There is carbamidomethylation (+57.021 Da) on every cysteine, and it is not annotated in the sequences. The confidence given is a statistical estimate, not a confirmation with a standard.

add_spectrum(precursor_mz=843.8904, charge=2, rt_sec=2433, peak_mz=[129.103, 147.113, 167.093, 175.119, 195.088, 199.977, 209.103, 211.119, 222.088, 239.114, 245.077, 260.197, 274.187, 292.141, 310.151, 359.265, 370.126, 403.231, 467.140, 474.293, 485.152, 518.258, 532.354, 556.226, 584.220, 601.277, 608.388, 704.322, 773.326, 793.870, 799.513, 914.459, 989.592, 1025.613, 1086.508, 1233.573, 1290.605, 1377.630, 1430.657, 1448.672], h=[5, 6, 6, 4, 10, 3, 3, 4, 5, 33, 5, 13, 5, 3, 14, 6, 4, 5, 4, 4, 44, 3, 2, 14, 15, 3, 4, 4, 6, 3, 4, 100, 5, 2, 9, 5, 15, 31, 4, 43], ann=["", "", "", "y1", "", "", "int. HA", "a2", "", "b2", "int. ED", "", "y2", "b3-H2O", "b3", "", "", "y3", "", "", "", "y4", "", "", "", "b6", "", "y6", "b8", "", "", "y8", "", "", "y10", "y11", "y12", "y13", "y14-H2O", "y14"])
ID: THASGFGDPLGEDEVR
How sure: 0.99
Molecular formula: C71H107N21O27
Monoisotopic mass: 1685.7645 Da
Explained intensity: 65%
Bond coverage: 11 of 15
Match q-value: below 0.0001
From protein: Histidine ammonia-lyase (hutH, A0AAE6M7T2)
Position in protein: 82-97

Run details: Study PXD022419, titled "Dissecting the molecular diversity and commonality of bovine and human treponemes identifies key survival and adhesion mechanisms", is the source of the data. The sample: organism: Treponema phagedenis; material: cell pellet. enzyme=trypsin. Measurements were performed with Q Exactive as the instrument.